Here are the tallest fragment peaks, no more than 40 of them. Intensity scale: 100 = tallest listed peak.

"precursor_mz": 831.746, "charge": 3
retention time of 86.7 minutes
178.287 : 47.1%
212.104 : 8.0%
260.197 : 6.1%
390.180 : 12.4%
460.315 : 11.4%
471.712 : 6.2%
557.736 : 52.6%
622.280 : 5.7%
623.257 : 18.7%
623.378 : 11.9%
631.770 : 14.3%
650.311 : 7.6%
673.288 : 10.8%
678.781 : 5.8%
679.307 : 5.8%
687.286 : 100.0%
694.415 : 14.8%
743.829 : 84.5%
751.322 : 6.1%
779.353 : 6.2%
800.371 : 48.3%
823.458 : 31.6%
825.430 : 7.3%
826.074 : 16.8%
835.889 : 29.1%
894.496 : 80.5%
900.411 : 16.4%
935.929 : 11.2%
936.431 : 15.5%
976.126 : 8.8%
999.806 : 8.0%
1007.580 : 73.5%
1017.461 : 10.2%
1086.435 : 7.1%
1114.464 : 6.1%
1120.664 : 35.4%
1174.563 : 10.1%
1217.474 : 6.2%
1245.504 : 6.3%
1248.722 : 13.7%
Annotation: [(260.197, "y2"), (390.180, "b7(2+)"), (460.315, "y4"), (471.712, "b8(2+)"), (557.736, "b10(2+)"), (623.257, "b11(2+)"), (623.378, "y5"), (650.311, "b6-H2O"), (687.286, "b12(2+)"), (694.415, "y6"), (743.829, "b13(2+)"), (779.353, "b7"), (800.371, "b14(2+)"), (823.458, "y7"), (826.074, "p-NH3(3+)"), (835.889, "b15(2+)"), (894.496, "y8"), (900.411, "b16(2+)"), (935.929, "b17(2+)"), (936.431, "b17(2+) isotope"), (1007.580, "y9"), (1017.461, "b18(2+)"), (1114.464, "b10"), (1120.664, "y10"), (1245.504, "b11"), (1248.722, "y11")]
Putative IDs:
  M(+15.99)VHNGIE(-18.01)YGDMQLIAEAYSLLK 65%
Neutral mass: 2492.216 Da

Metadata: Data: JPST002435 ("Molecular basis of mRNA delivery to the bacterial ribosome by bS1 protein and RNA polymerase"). The analysed material came from Escherichia coli. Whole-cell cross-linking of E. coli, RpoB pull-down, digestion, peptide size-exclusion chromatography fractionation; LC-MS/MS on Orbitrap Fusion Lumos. Conditions of this sample: fraction: peptide SEC fraction 7. Digestion was done with trypsin. The mass spectrometer used was Orbitrap Fusion Lumos, with HCD as the fragmentation method.